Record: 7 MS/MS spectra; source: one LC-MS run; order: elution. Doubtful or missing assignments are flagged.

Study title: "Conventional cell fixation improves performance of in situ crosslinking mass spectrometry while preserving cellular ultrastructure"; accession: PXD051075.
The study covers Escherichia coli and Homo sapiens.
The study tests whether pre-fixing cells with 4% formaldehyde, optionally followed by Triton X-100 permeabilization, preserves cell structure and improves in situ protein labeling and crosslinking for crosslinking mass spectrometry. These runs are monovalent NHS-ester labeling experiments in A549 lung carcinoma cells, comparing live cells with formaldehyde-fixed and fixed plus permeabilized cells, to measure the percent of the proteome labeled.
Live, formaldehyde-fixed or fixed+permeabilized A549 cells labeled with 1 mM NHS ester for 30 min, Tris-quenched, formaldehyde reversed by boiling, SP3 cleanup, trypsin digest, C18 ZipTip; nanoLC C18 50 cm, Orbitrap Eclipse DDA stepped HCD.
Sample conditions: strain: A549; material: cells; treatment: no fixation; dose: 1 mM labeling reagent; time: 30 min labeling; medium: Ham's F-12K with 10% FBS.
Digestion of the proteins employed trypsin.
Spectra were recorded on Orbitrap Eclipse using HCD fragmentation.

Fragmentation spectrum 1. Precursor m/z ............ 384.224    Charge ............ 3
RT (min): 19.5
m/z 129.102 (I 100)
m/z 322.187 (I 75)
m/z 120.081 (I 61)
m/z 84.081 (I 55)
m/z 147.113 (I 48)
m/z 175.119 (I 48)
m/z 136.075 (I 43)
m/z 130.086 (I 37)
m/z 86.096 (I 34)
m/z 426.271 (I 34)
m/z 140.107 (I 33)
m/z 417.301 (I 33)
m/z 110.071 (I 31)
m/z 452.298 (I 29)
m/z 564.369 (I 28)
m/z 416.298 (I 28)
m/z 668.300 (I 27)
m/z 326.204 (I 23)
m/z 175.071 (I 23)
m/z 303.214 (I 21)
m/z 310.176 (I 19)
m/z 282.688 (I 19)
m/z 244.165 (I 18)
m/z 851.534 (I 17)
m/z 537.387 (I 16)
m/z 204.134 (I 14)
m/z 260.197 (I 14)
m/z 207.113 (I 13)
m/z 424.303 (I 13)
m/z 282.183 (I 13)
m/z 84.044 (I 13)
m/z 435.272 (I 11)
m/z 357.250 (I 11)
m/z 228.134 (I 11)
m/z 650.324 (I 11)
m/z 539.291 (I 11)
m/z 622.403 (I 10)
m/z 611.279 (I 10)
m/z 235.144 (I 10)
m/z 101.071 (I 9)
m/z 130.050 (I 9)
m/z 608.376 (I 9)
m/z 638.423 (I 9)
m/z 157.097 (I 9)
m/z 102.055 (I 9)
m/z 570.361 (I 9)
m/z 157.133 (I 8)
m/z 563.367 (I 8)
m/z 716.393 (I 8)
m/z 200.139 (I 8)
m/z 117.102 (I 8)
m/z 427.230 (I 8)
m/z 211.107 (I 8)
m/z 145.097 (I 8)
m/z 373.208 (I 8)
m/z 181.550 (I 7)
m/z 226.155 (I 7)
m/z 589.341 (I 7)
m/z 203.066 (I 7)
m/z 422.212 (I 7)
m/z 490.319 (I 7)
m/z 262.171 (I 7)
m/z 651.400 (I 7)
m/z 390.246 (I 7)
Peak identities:
| m/z | ion |
|---|---|
| 147.113 | y_1 +K |
| 260.197 | y_2 +L |
| 716.393 | y_6 |
| 427.230 | y_7^2+ +H |
| 435.272 | b_3 +LK(+56.03)H |
| 129.102 | y_1-H2O |
| 130.086 | y_1-NH3 |
| 84.044 | imm. E-H2O |
| 84.081 | imm. K-NH3 |
| 86.096 | imm. L/I |
| 101.071 | imm. Q |
| 102.055 | imm. E |
| 110.071 | imm. H |
Best hit: LK(+56.03)HAQQELK
Probability correct: 0.60

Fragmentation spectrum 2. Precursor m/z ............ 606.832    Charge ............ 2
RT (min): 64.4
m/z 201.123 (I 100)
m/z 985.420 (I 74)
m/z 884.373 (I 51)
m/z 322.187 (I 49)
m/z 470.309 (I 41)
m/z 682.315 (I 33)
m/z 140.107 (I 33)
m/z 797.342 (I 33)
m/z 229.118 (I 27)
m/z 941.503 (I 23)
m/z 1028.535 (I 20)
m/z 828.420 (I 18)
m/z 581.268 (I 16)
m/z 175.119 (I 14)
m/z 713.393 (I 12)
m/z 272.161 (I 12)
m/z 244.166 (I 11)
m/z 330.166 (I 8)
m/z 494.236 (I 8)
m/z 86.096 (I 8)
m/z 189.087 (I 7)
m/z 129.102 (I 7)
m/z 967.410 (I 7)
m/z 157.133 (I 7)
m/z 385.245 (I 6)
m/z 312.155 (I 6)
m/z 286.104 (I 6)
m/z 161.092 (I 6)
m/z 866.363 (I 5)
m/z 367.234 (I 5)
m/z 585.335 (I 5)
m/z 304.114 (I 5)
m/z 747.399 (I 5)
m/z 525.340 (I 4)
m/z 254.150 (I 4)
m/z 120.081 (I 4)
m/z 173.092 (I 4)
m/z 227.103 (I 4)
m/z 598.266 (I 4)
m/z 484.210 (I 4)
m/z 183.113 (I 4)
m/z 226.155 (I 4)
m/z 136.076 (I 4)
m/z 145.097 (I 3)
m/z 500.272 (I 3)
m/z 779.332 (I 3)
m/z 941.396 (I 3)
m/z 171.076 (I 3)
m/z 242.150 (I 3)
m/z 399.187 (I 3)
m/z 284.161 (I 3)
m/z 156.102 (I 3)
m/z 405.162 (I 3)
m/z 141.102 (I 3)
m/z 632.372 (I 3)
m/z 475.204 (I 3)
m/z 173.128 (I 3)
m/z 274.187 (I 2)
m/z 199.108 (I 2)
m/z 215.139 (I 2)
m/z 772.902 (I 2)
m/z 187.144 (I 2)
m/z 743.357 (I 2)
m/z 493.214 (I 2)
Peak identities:
| m/z | ion |
|---|---|
| 175.119 | y_1 +R |
| 274.187 | y_2 +V |
| 470.309 | y_4 +PV |
| 585.335 | y_5 +D |
| 713.393 | y_6 +Q |
| 828.420 | y_7 +D |
| 941.503 | y_8 +L |
| 1028.535 | y_9 +S |
| 272.161 | b_2 +K(+56.03)S |
| 385.245 | b_3 +L |
| 500.272 | b_4 +D |
| 743.357 | b_6 +QD |
| 254.150 | b_2-H2O |
| 367.234 | b_3-H2O |
| 157.133 | a_1 |
| 244.166 | a_2 |
| 312.155 | internal DPV |
| 86.096 | imm. L/I |
Best hit: K(+56.03)SLDQDPVVR
Probability correct: 0.90
Elemental formula: C52H89N15O18 | Calculated mass: 1211.6510 Da | Matched intensity: 26% | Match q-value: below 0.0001 | Protein's organism: Homo sapiens

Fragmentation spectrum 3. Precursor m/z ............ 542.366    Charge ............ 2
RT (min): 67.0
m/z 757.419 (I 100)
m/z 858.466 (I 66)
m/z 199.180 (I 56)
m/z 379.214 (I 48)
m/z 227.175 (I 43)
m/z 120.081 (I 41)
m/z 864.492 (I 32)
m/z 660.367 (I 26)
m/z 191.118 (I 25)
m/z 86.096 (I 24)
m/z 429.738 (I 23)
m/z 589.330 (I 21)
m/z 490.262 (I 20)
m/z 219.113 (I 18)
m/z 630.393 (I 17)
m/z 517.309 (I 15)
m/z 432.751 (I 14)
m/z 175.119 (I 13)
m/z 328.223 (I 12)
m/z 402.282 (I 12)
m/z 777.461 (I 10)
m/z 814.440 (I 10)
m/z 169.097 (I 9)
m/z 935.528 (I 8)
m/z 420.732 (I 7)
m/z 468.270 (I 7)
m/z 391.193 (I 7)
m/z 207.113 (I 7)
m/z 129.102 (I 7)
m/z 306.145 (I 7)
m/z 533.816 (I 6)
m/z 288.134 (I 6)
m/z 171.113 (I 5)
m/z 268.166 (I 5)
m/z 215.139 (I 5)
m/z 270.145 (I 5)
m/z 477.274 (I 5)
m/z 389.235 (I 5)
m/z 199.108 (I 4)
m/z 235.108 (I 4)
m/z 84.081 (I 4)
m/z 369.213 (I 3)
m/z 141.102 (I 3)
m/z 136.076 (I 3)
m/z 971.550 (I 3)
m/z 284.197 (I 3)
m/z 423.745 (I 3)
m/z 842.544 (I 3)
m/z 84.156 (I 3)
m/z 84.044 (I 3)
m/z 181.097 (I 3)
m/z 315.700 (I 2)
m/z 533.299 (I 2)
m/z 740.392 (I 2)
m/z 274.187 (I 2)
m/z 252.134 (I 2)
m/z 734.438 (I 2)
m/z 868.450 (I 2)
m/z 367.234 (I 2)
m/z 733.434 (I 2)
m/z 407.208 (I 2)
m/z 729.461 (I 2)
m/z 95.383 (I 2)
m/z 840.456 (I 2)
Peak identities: -
Best hit: not identified

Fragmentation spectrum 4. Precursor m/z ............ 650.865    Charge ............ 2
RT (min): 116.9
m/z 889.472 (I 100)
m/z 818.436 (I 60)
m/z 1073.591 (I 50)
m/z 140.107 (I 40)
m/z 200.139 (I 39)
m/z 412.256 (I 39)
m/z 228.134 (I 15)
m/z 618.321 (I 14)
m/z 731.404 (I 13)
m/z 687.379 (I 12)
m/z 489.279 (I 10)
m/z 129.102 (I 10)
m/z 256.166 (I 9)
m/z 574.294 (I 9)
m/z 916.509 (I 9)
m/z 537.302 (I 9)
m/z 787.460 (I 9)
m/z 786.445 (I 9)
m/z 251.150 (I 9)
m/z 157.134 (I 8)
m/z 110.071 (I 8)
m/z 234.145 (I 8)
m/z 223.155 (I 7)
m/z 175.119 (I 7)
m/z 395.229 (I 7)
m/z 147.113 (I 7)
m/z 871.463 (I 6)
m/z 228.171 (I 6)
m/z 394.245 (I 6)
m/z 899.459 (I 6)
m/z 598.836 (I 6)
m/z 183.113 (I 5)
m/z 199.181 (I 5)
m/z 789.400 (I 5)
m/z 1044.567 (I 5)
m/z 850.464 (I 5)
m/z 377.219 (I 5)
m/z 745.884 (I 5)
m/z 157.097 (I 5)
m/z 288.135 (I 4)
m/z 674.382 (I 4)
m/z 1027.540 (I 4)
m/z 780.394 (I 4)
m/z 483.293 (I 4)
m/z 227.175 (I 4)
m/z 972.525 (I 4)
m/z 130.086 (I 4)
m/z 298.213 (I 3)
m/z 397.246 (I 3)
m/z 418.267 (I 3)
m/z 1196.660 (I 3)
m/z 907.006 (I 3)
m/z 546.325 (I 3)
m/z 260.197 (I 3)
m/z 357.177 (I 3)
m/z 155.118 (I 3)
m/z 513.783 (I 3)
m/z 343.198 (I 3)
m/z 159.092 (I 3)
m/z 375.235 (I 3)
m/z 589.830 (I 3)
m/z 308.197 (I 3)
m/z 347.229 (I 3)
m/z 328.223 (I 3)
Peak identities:
| m/z | ion |
|---|---|
| 175.119 | y_1 +R |
| 375.235 | y_3 +SL |
| 489.279 | y_4 +N |
| 618.321 | y_5 +E |
| 731.404 | y_6 +L |
| 818.436 | y_7 +S |
| 889.472 | y_8 +A |
| 1073.591 | y_9 +K(+56.03) |
| 537.302 | y_9^2+ |
| 228.134 | b_2 +NL |
| 412.256 | b_3 +K(+56.03) |
| 483.293 | b_4 +A |
| 871.463 | y_8-H2O |
| 394.245 | b_3-H2O |
| 395.229 | b_3-NH3 |
| 200.139 | a_2 |
| 228.171 | internal K(+56.03)A-CO |
| 256.166 | internal K(+56.03)A |
| 298.213 | internal LK(+56.03) |
| 343.198 | internal K(+56.03)AS |
| 357.177 | internal LEN |
Best hit: NLK(+56.03)ASLENSLR
Probability correct: 0.90
Elemental formula: C55H97N17O19 | Calculated mass: 1299.7147 Da | Matched intensity: 60% | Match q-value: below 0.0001 | Protein's organism: Homo sapiens

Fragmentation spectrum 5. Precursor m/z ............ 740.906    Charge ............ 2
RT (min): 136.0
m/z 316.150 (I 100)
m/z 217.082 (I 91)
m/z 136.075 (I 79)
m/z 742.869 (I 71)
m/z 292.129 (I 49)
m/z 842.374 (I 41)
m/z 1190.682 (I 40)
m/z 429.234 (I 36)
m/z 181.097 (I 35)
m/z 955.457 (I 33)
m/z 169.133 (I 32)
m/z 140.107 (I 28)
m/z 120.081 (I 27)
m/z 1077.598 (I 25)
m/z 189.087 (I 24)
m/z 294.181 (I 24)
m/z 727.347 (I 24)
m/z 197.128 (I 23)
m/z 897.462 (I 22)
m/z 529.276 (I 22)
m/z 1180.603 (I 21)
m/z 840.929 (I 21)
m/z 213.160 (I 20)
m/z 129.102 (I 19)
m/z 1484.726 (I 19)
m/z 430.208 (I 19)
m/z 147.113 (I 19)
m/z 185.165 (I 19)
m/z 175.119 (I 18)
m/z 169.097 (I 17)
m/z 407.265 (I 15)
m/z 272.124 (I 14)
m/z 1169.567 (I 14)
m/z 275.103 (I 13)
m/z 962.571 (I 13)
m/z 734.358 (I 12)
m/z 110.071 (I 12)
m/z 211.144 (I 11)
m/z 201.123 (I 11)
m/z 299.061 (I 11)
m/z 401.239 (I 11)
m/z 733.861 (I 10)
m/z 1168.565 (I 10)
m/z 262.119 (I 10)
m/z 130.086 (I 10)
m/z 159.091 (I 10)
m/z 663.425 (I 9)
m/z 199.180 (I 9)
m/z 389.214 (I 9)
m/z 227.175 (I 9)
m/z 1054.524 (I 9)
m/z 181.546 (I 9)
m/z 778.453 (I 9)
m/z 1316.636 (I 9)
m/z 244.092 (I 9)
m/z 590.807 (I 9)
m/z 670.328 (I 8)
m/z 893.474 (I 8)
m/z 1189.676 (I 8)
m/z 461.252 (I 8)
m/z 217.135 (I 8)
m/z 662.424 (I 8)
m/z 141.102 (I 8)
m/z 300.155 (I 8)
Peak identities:
| m/z | ion |
|---|---|
| 147.113 | y_1 +K |
| 294.181 | y_2 +F |
| 407.265 | y_3 +L |
| 662.424 | y_6 +GVV |
| 1189.676 | y_10 |
| 292.129 | b_2 +YQ |
| 129.102 | y_1-H2O |
| 130.086 | y_1-NH3 |
| 275.103 | b_2-NH3 |
| 120.081 | imm. F |
| 136.075 | imm. Y |
Best hit: YQLDK(+56.03)DGVVLFK
Probability correct: 0.40

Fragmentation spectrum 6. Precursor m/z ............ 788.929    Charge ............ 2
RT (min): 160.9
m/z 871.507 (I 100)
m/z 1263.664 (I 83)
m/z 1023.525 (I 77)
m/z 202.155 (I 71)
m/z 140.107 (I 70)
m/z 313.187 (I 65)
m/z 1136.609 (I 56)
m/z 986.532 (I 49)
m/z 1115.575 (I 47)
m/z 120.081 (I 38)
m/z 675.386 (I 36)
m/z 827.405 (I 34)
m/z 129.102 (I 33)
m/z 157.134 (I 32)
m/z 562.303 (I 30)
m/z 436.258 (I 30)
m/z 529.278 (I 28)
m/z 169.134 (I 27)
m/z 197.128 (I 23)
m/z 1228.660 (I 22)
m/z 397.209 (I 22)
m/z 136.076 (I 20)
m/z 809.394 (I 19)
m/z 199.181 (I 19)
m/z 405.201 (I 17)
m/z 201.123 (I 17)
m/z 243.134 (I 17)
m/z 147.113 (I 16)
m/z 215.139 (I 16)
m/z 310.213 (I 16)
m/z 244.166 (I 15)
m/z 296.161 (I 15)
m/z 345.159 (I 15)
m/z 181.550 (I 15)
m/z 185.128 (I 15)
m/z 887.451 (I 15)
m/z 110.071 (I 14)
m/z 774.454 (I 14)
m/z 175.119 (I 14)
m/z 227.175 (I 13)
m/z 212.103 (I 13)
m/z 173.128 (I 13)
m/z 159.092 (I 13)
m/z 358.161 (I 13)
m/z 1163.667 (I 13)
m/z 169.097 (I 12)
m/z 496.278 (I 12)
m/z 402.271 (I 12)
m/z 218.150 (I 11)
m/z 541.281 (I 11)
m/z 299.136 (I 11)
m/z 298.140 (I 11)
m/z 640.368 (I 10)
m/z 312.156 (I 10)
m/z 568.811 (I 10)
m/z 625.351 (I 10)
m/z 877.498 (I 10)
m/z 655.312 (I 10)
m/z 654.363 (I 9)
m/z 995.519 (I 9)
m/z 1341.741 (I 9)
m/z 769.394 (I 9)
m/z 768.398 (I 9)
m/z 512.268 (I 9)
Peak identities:
| m/z | ion |
|---|---|
| 147.113 | y_1 +K |
| 655.312 | y_5 |
| 768.398 | y_6 +L |
| 1263.664 | y_11 |
| 313.187 | b_2 +K(+56.03)Q |
| 129.102 | y_1-H2O |
| 296.161 | b_2-NH3 |
| 157.134 | a_1 |
| 136.076 | imm. Y |
| 769.394 | y_6 iso1 |
Best hit: K(+56.03)QPALDVLYDVMK picked at isotope +1
Probability correct: 0.40

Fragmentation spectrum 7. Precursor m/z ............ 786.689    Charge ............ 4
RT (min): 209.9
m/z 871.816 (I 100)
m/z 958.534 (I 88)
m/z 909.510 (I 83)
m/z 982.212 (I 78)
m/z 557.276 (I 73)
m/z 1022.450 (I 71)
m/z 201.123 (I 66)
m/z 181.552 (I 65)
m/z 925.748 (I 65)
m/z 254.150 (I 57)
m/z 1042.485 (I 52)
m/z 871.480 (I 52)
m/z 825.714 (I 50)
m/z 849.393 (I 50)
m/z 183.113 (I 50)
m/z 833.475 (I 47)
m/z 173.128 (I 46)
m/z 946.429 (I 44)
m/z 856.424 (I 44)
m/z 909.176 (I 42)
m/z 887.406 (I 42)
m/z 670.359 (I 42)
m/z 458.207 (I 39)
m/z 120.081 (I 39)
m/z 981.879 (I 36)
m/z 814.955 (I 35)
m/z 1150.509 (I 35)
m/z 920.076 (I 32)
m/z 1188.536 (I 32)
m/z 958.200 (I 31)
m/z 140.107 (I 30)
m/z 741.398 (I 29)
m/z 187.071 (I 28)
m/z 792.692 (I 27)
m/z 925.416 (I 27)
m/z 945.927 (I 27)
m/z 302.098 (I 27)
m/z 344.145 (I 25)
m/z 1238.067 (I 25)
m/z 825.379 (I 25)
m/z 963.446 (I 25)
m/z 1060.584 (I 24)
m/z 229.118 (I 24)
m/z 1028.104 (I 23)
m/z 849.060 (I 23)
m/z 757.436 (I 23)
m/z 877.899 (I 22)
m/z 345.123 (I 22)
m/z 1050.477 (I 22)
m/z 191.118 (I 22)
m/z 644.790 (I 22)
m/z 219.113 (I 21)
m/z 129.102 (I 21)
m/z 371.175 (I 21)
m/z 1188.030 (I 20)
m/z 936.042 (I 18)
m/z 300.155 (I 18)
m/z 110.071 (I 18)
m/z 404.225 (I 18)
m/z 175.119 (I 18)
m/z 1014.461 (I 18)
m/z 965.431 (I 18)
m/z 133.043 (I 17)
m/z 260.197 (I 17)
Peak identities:
| m/z | ion |
|---|---|
| 260.197 | y_2 +LK |
| 814.955 | y_14^2+ |
| 871.480 | y_22^3+ |
| 909.176 | y_23^3+ +L |
| 958.200 | y_24^3+ +F |
| 981.879 | y_25^3+ +A |
| 201.123 | b_2 +VT |
| 129.102 | y_1-H2O |
| 183.113 | b_2-H2O |
| 254.150 | b_3-H2O |
| 173.128 | a_2 |
| 300.155 | internal LGE |
| 344.145 | internal LDD |
| 120.081 | imm. F |
| 871.816 | y_22^3+ iso1 |
| 909.510 | y_23^3+ iso1 |
| 958.534 | y_24^3+ iso1 |
| 982.212 | y_25^3+ iso1 |
Best hit: VTAFLDDLSQK(+56.03)LKPLGEAEREFILNLK
Probability correct: 0.20
Other contenders: VTAFLDDLSQKLK(+56.03)PLGEAEREFILNLK [0.15]
The peaks do not settle the modification site.